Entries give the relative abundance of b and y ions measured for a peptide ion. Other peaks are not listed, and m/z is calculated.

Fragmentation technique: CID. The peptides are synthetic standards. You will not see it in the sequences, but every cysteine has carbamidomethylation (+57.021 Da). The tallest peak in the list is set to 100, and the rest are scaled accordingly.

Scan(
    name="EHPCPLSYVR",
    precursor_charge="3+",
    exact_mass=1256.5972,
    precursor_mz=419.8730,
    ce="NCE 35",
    data=[(134.058, 1, "b2(2+)"), (175.119, 7, "y1"), (219.129, 4, "y3(2+)"), (262.600, 9, "b4(2+)"), (262.645, 9, "y4(2+)"), (267.109, 5, "b2"), (274.187, 9, "y2"), (311.126, 8, "b5(2+)"), (319.187, 1, "y5(2+)"), (364.162, 2, "b3"), (367.668, 70, "b6(2+)"), (367.713, 70, "y6(2+)"), (411.184, 29, "b7(2+)"), (437.251, 21, "y3"), (447.729, 1, "y7(2+)"), (492.716, 6, "b8(2+)"), (496.255, 5, "y8(2+)"), (524.192, 100, "b4"), (524.283, 100, "y4"), (542.250, 1, "b9(2+)"), (621.245, 5, "b5"), (637.367, 4, "y5"), (734.329, 5, "b6"), (734.420, 5, "y6"), (821.361, 1, "b7"), (984.424, 1, "b8")]
)

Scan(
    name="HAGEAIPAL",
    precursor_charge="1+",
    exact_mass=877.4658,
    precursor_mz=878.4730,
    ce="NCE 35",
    data=[(266.125, 1, "b3"), (300.192, 3, "y3"), (395.167, 3, "b4"), (413.276, 1, "y4"), (466.204, 10, "b5"), (484.313, 1, "y5"), (579.289, 100, "b6"), (613.356, 1, "y6"), (670.377, 1, "y7"), (676.341, 2, "b7"), (741.414, 1, "y8"), (747.378, 8, "b8")]
)

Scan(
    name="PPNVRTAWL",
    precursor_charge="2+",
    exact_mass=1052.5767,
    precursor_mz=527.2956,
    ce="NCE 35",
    data=[(195.113, 2, "b2"), (282.666, 1, "b5(2+)"), (309.156, 3, "b3"), (318.181, 9, "y2"), (333.190, 2, "b6(2+)"), (368.709, 6, "b7(2+)"), (373.221, 1, "y6(2+)"), (389.218, 1, "y3"), (408.224, 2, "b4"), (430.243, 1, "y7(2+)"), (461.748, 37, "b8(2+)"), (478.769, 100, "y8(2+)"), (490.266, 2, "y4"), (564.325, 5, "b5"), (646.367, 7, "y5"), (665.373, 2, "b6"), (736.410, 13, "b7"), (745.436, 8, "y6"), (859.478, 20, "y7"), (922.489, 6, "b8"), (956.531, 50, "y8")]
)

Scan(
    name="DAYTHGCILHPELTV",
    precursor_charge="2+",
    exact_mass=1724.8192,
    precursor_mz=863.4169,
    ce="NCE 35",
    data=[(332.218, 1, "y3"), (350.135, 1, "b3"), (403.150, 1, "b7(2+)"), (451.182, 2, "b4"), (461.261, 1, "y4"), (461.274, 1, "y8(2+)"), (516.234, 1, "b9(2+)"), (541.289, 2, "y9(2+)"), (558.313, 48, "y5"), (584.764, 5, "b10(2+)"), (588.241, 7, "b5"), (633.290, 9, "b11(2+)"), (638.329, 10, "y11(2+)"), (645.263, 5, "b6"), (688.853, 12, "y12(2+)"), (695.372, 18, "y6"), (697.812, 33, "b12(2+)"), (754.354, 56, "b13(2+)"), (770.385, 10, "y13(2+)"), (804.877, 44, "b14(2+)"), (805.293, 44, "b7"), (805.903, 21, "y14(2+)"), (808.456, 7, "y7"), (918.377, 12, "b8"), (921.540, 6, "y8"), (1031.462, 34, "b9"), (1081.571, 7, "y9"), (1138.593, 28, "y10"), (1168.520, 100, "b10"), (1265.573, 1, "b11"), (1275.651, 10, "y11"), (1376.699, 4, "y12"), (1394.616, 2, "b12"), (1507.700, 1, "b13"), (1539.762, 1, "y13")]
)